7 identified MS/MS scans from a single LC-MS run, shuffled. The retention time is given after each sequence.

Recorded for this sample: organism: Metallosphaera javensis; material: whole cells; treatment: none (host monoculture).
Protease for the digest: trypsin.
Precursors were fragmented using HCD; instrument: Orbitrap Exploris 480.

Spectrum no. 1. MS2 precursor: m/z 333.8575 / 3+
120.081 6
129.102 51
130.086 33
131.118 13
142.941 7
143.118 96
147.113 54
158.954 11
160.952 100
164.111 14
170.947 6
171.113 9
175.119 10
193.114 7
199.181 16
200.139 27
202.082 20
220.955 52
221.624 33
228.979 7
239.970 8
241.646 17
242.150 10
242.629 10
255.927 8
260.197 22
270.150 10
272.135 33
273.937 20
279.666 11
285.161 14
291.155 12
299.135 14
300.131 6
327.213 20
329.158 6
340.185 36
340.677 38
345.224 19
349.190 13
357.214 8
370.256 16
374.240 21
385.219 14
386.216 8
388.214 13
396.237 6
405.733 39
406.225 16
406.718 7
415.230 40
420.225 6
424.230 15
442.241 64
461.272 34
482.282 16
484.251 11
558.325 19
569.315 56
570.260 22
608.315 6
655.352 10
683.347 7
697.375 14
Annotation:
a2 143.118
b4 442.241
y1 147.113
y1-18 129.102
y7^2 415.230
y4 461.272
y1-17 130.086
b4^2 221.624
y2 260.197
y3 374.240
b3 327.213
y5 558.325
y7-18^2 406.225
b4-18 424.230
int. PSN 299.135
b3^2 164.111
int. IRD 385.219
y5^2 279.666
b5^2 270.150
b2 171.113
y3-17 357.214
y7-17^2 406.718
b6-18 608.315
Shortlist:
1. GIRDPSNIK (confidence 99%)
RT (min): 19.3

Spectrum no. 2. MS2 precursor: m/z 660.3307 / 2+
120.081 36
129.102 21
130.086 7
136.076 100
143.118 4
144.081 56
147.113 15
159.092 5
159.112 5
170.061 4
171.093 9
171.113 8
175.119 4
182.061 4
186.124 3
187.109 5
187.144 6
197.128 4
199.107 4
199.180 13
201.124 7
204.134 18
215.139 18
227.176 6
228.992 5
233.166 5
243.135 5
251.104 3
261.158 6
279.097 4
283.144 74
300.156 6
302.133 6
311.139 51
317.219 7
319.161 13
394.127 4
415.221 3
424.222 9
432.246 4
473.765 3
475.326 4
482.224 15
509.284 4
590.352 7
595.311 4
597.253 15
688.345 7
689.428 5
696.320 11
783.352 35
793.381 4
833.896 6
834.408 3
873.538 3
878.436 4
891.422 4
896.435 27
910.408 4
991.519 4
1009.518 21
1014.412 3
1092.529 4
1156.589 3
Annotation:
immonium Y 136.076
a2 283.144
b2 311.139
immonium F 120.081
y7 783.352
y8 896.435
y9 1009.518
y1-18 129.102
y2 204.134
y1 147.113
y4 482.224
y5 597.253
y3 319.161
int. LL-28 199.180
y6 696.320
b3 424.222
y1-17 130.086
int. LS 201.124
y3-17 302.133
int. LL 227.176
int. FL 261.158
int. FL-28 233.166
y2-17 187.109
int. DY 279.097
int. DYD 394.127
y2-18 186.124
int. LSVD 415.221
y10 1156.589
int. DY-28 251.104
Shortlist:
1. YFLLSVDYDGK (confidence 99%)
RT (min): 61.9

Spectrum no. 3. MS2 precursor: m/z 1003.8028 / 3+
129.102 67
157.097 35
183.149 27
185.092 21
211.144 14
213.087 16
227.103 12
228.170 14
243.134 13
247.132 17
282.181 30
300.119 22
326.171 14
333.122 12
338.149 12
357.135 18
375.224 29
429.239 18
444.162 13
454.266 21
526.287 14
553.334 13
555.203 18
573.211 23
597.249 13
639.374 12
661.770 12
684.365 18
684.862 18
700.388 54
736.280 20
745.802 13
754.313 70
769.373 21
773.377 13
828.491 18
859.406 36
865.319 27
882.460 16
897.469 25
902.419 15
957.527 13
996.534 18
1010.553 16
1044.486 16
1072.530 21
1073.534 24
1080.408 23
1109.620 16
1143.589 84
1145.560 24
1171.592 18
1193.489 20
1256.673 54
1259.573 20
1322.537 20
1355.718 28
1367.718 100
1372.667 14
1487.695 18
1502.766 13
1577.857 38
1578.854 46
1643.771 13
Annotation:
y10 1143.589
y11 1256.673
y6 700.388
a2 157.097
y3 375.224
b8 865.319
b6 573.211
b10 1080.408
b3 300.119
b2 185.092
int. KPEV 454.266
b7 736.280
b12 1322.537
b11 1193.489
b4 357.135
b6-18 555.203
y7 828.491
y2 247.132
int. PEV 326.171
y13 1502.766
int. PEVKV 553.334
y8 957.527
int. NAM(+15.99) 333.122
Shortlist:
1. SPDGSEYETNLENAM(+15.99)VIGEEKPEVKVE (confidence 95%)
2. PSDGSEYETNLENAM(+15.99)VIGEEKPEVKVE (confidence 5%)
The peaks leave doubt about the order of one residue pair.
RT (min): 60.0

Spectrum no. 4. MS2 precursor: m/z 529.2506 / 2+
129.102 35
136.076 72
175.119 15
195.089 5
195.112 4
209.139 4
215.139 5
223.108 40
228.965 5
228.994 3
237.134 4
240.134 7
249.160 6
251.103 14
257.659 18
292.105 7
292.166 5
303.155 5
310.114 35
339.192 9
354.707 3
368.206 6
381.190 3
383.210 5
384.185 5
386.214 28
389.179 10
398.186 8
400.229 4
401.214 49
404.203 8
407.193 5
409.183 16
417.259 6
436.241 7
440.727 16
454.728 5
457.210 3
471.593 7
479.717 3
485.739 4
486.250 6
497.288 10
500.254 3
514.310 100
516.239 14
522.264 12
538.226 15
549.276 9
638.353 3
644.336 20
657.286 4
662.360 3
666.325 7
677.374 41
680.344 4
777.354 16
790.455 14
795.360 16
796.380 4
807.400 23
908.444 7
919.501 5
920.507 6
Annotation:
immonium Y 136.076
y3 401.214
a2 223.108
y6 807.400
y5 644.336
y1 175.119
b2 251.103
y4 516.239
y6^2 404.203
y3-17 384.185
int. YKD 407.193
b5 657.286
y7^2 485.739
Shortlist:
1. SYYKDPER (confidence 99%)
RT (min): 18.1

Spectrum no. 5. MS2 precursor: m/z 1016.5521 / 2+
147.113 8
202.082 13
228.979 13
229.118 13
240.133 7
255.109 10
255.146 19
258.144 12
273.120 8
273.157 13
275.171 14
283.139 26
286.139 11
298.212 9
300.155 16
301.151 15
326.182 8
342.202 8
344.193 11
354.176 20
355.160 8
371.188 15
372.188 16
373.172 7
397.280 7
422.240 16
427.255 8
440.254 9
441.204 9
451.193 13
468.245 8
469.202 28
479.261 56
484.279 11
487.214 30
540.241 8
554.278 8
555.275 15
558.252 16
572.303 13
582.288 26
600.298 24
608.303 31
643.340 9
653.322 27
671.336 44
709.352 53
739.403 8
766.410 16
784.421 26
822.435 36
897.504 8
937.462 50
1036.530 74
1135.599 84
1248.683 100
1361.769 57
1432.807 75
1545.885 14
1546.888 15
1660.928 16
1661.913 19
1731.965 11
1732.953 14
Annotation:
y11 1248.683
y10 1135.599
y13 1432.807
y9 1036.530
y12 1361.769
y4 479.261
y6 709.352
y8 937.462
b8 671.336
y7 822.435
y5 608.303
b6 487.214
b6-18 469.202
b8-18 653.322
b7-18 582.288
b9 784.421
b4-18 283.139
b7 600.298
b5-18 354.176
y15 1660.928
int. ADI 300.155
b9-18 766.410
b5 372.188
y3 422.240
b4 301.151
y14 isotope 1546.888
y2 275.171
y14 1545.885
a4 273.157
a7 572.303
b3 202.082
int. DI 229.118
y2-17 258.144
y16 1731.965
int. VAD 286.139
a5 344.193
a8 643.340
int. IAI 298.212
b10 897.504
y1 147.113
int. LVVD 427.255
int. SVAD 373.172
int. AILV 397.280
Shortlist:
1. GGSVADIAILVVDITEGFQK (confidence 99%)
RT (min): 81.4

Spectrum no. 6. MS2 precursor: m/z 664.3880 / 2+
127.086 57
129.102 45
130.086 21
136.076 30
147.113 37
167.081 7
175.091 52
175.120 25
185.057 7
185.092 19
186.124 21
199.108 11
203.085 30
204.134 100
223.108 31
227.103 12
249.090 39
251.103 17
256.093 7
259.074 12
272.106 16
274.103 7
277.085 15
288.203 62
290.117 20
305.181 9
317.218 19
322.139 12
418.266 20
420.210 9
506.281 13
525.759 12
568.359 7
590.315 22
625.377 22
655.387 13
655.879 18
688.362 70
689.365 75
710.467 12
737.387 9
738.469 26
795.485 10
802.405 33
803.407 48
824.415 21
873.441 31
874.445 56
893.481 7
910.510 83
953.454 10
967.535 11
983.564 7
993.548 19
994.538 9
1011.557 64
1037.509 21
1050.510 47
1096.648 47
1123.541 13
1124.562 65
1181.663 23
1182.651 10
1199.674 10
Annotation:
y2 204.134
b9 910.510
b10 1011.557
y1-18 129.102
y1 147.113
b7 738.469
b12 1181.663
y6 590.315
b6 625.377
y1-17 130.086
y2-18 186.124
y4 418.266
y3 317.218
b10-18 993.548
p-17^2 655.879
p-18^2 655.387
b10^2 506.281
a7 710.467
b8 795.485
b10-17 994.538
a10 983.564
int. GDT 274.103
b9-17 893.481
int. GDT-18 256.093
b5 568.359
Shortlist:
1. RLINAGIGDTIGK (confidence 99%)
Probable co-eluting peptide: AMSYANPTSDIR/2 at m/z 663.31, with y1 175.120, b2 203.085, y2 288.203, b3 290.117, y6 688.362, y7 802.405, y8 873.441, y10 1123.541
RT (min): 33.9

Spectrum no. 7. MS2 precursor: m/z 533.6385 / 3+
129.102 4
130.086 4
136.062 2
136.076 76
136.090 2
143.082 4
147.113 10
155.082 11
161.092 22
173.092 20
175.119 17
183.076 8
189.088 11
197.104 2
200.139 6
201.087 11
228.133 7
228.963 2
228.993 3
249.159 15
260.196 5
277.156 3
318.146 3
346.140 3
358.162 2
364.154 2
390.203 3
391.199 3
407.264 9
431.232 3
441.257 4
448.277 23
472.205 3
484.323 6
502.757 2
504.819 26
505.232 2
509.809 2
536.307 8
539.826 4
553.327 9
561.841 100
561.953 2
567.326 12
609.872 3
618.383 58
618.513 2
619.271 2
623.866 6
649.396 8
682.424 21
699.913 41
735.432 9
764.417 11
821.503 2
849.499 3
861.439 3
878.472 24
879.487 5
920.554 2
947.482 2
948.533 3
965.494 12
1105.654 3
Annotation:
y10^2 561.841
immonium Y 136.076
y11^2 618.383
y12^2 699.913
y9^2 504.819
y8^2 448.277
y6 682.424
a2 173.092
y1 175.119
int. YI-28 249.159
b2 201.087
y13^2 735.432
y10-17^2 553.327
b2-18 183.076
int. IN 228.133
y4 484.323
int. IN-28 200.139
int. NIGR 441.257
b3-18 346.140
int. YIN 391.199
y10-17 1105.654
y11-17^2 609.872
int. YI 277.156
b3 364.154
y7-17 821.503
Shortlist:
1. EAYINIGRPTPLVR (confidence 99%)
Probable co-eluting peptide: TSNDLEFLK/2 at m/z 533.77, with y1 147.113, b2 189.088, y2 260.196, y3 407.264, y4 536.307, y5 649.396, y6 764.417, y8 965.494
RT (min): 43.4